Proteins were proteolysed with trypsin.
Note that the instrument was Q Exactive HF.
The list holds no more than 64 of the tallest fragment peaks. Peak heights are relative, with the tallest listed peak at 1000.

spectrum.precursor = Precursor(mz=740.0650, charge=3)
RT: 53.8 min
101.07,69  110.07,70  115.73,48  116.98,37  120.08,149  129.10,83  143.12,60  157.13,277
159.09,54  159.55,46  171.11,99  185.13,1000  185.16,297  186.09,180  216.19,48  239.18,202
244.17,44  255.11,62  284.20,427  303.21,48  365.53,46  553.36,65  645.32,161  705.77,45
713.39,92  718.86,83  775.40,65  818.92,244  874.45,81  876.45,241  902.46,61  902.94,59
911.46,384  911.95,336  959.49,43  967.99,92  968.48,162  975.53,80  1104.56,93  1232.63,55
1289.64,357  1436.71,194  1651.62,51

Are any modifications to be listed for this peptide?
Yes. On the peptide: carbamidomethylation on C15.

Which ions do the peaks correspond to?
303.21: y2, 553.36: y4, 713.39: y5, 876.45: y6, 975.53: y7, 1104.56: y8, 1232.63: y9, 1289.64: y10, 645.32: y10 2+, 1436.71: y11, 718.86: y11 2+, 775.40: y12 2+, 818.92: y13 2+, 911.46: y15 2+, 967.99: y16 2+, 185.13: b2, 284.20: b3, 129.10: y1-H2O, 874.45: y14-NH3 2+, 902.46: y15-H2O 2+, 902.94: y15-NH3 2+, 959.49: y16-NH3 2+, 157.13: a2, 143.12: AV-CO internal, 171.11: AV internal, 186.09: GQ internal, 101.07: imm. Q, 110.07: imm. H, 120.08: imm. F

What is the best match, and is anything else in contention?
{"IAVIGQSLFGQEVYC(cam)HLRK": "very strong"}

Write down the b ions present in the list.
b2 and b3.

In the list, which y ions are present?
y2, y4, y5, y6, y7, y8, y9, y10, y11, y12, y13, y15 and y16.

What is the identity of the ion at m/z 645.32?
For m/z 645.32, the assignment is y10 2+: the last 10 residues (GQEVYCHLRK), charge 2+.

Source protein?
Cytosolic 10-formyltetrahydrofolate dehydrogenase (ALDH1L1, O75891), residues 3 to 21.